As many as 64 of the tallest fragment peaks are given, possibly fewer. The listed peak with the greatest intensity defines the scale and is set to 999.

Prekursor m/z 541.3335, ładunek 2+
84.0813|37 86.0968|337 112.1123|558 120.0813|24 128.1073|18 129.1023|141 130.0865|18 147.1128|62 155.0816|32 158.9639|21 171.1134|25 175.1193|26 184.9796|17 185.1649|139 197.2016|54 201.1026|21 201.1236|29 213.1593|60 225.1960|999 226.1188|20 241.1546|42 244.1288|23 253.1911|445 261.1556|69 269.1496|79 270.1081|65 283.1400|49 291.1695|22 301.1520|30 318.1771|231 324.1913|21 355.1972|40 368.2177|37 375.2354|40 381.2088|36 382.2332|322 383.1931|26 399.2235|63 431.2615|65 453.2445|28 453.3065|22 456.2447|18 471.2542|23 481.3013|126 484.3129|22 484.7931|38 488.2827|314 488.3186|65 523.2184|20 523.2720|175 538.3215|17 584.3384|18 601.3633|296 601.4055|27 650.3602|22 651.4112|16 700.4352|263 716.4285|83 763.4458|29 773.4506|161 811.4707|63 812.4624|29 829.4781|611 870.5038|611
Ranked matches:
* [Delta:H(2)C(2)]-LLEVLGIGNK (leaning, 75%)
* anything else (doubtful, 25%)
Assigned peaks:
84.0813|37[immonium K-NH3] 86.0968|337[immonium L/I] 112.1123|558[a1] 120.0813|24[?] 128.1073|18[?] 129.1023|141[y1-H2O] 130.0865|18[y1-NH3] 147.1128|62[y1] 155.0816|32[?] 158.9639|21[?] 171.1134|25[int(LG)] 175.1193|26[?] 184.9796|17[?] 185.1649|139[int(VL-CO)] 197.2016|54[?] 201.1026|21[?] 201.1236|29[?] 213.1593|60[int(VL)] 225.1960|999[a2] 226.1188|20[?] 241.1546|42[?] 244.1288|23[y2-NH3] 253.1911|445[b2] 261.1556|69[y2] 269.1496|79[?] 270.1081|65[?] 283.1400|49[?] 291.1695|22[?] 301.1520|30[y3-NH3] 318.1771|231[y3] 324.1913|21[?] 355.1972|40[?] 368.2177|37[?] 375.2354|40[?] 381.2088|36[?] 382.2332|322[b3] 383.1931|26[?] 399.2235|63[int(EVLG)] 431.2615|65[y4] 453.2445|28[?] 453.3065|22[a4] 456.2447|18[?] 471.2542|23[y5-NH3] 481.3013|126[b4] 484.3129|22[?] 484.7931|38[?] 488.2827|314[y5] 488.3186|65[?] 523.2184|20[?] 523.2720|175[?] 538.3215|17[?] 584.3384|18[y6-NH3] 601.3633|296[y6] 601.4055|27[?] 650.3602|22[?] 651.4112|16[b6] 700.4352|263[y7] 716.4285|83[?] 763.4458|29[?] 773.4506|161[?] 811.4707|63[y8-H2O] 812.4624|29[?] 829.4781|611[y8] 870.5038|611[?]

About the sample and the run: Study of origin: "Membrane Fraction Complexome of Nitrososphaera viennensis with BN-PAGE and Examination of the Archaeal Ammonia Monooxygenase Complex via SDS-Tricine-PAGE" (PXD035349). Origin (species): Nitrososphaera viennensis EN76. Recorded for this sample: strain: EN76; material: membrane fraction; medium: freshwater medium with ammonium chloride and pyruvate; setting: continuous bioreactor culture; extract: n-dodecyl-beta-D-maltoside solubilised membrane proteins, gel bands. The digestion used trypsin. Acquisition was done on Q Exactive HF. Processing: isotope clusters collapsed and converted to charge 1; other peaks left as measured.